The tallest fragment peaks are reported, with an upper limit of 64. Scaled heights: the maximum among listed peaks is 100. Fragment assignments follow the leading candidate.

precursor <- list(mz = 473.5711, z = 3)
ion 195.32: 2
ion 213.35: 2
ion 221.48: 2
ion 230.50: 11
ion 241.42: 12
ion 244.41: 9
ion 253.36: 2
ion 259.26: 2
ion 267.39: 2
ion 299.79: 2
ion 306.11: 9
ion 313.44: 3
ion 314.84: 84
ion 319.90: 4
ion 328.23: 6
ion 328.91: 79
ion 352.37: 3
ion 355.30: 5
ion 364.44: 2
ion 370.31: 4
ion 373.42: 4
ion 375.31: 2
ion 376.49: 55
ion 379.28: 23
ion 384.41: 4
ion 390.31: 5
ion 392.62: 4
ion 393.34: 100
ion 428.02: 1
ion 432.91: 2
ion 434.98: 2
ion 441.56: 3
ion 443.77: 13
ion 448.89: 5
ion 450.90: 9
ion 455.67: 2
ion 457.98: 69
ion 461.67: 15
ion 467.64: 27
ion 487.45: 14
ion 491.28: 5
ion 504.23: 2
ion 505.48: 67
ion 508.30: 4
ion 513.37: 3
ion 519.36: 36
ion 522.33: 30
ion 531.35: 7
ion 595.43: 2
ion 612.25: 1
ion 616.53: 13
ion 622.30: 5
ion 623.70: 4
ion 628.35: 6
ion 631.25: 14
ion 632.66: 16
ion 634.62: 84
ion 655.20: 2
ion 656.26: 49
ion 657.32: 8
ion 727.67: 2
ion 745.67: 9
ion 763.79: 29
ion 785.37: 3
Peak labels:
b3^2	328.91
y1	376.49
b1	390.31
b4^2	393.34
y5^2	450.90
b5^2	457.98
y2-H2O	487.45
y2	505.48
b2	519.36
b6^2	522.33
y3-H2O	616.53
y3	634.62
b3	656.26
b3 isotope	657.32
y4	763.79
b4	785.37
Sequence: [TMT6plex]-C[Carbamidomethyl]EHEEEK[TMT6plex] (confidence 99%)
Modifications: a TMT 6/10/11-plex tag on the N-terminus, carbamidomethylation on C1 and a TMT 6/10/11-plex tag on K7
Precursor error: +0.1 ppm
Intensity explained: 65%
Cleavages seen: 6 of 6
Observed mass: 1417.691 Da
Residues the ladder does not order: none

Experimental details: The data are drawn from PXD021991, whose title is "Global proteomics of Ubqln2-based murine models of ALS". Species in the dataset: Homo sapiens and Mus musculus. Sample details: material: hippocampus; tmt channels: Ubqln2 knockout and wild type littermates mixed; method: TMT10-plex SPS-MS3, Orbitrap Fusion; fraction: 4. Enzymatic digestion was performed using trypsin. Fragmented using CID. Fragment tolerance: 0.5 m/z.